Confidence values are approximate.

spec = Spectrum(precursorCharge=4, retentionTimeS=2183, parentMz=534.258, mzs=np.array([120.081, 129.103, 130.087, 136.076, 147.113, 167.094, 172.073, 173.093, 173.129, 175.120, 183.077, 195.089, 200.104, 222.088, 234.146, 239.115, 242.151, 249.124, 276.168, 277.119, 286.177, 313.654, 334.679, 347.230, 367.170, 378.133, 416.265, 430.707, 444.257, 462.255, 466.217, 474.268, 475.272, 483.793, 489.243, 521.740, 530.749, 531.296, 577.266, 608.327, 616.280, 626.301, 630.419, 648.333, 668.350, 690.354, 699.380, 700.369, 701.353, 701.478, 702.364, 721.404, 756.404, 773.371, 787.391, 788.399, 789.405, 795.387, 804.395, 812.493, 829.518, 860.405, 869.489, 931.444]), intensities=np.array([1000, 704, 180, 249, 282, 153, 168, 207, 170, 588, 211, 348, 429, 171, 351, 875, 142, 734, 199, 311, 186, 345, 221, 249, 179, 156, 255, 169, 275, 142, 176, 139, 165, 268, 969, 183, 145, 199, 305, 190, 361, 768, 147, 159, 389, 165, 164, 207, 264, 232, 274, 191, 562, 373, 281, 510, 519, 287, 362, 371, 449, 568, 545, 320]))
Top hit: AKTM(+15.99)ELNVGNEASFHGQER
Assignment confidence: firm, 99%
Other contenders: none close
Calculated monoisotopic mass: 2132.9909 Da
Backbone bonds with an ion: 11 of 18
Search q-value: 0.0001
Protein match: Telomere-associated protein RIF1 (RIF1, Q5UIP0)
Neutral mass: 2133.003 Da
Order not shown by the fragments: A1-E5, G9-N10, G16-E18
Annotation: 120.081 imm. F, 175.120 y1, 313.654 y5^2+, 378.133 int(TM(+15.99)E), 430.707 y7^2+, 489.243 y4, 521.740 y9-H2O^2+, 530.749 y9^2+, 577.266 b5, 616.280 y11^2+, 626.301 y5, 690.354 b6, 773.371 y6, 804.395 b7, 860.405 y7, 931.444 y8

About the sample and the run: Organism: Homo sapiens. Digestion enzyme: trypsin. Mass spectrometer Q Exactive HF, fragmentation HCD.